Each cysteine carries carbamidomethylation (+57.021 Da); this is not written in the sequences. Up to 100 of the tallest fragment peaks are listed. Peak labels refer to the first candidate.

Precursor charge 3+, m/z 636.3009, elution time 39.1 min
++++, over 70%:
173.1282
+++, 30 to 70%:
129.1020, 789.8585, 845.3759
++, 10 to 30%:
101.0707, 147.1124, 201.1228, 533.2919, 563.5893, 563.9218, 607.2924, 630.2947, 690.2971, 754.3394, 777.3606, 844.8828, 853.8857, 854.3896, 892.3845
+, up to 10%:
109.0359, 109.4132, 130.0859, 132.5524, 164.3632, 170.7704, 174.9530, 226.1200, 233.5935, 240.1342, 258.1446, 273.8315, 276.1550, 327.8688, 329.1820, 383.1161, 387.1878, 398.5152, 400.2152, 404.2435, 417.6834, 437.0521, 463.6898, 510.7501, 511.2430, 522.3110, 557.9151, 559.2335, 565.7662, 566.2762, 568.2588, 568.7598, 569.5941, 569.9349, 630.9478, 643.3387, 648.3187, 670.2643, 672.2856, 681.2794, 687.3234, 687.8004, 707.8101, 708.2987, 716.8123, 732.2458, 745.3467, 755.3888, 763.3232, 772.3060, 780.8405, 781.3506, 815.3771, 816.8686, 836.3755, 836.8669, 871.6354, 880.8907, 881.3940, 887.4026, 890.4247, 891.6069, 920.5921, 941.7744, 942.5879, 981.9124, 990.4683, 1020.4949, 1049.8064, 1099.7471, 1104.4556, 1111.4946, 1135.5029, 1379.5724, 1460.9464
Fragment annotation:
101.0707 immonium Q
129.1020 y1-18
130.0859 y1-17
147.1124 y1
173.1282 a2
201.1228 b2
258.1446 y2-18
276.1550 y2
329.1820 b3
387.1878 internal-EKE
400.2152 b4
404.2435 y3
510.7501 y8^2
533.2919 y4
565.7662 b10^2
568.2588 y9^2
568.7598 y9^2 M+1
569.5941 y14^3
607.2924 y15^3
630.2947 b11^2
643.3387 b6
648.3187 y5
681.2794 y11-18^2
687.8004 b12^2
690.2971 y11^2
745.3467 y12-18^2
754.3394 y12^2
777.3606 y6
780.8405 y13-18^2
781.3506 y13-17^2
789.8585 y13^2
844.8828 y14-18^2
845.3759 y14-17^2
853.8857 y14^2
854.3896 y14^2 M+1
880.8907 b15^2
881.3940 b15^2 M+1
887.4026 b8
892.3845 y7
1020.4949 y8
1135.5029 y9
1379.5724 y11
Likeliest peptide: SLQAKDEDKDEDEKEK
Posterior probability: 99%
Mods: none
Chemical formula: C77H127N21O35
Mass error: +0.3 ppm
Observed mass: 1905.881 Da

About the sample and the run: The sample analysed here came from Homo sapiens. The protein sample was treated with trypsin for digestion. The data were collected using HCD fragmentation.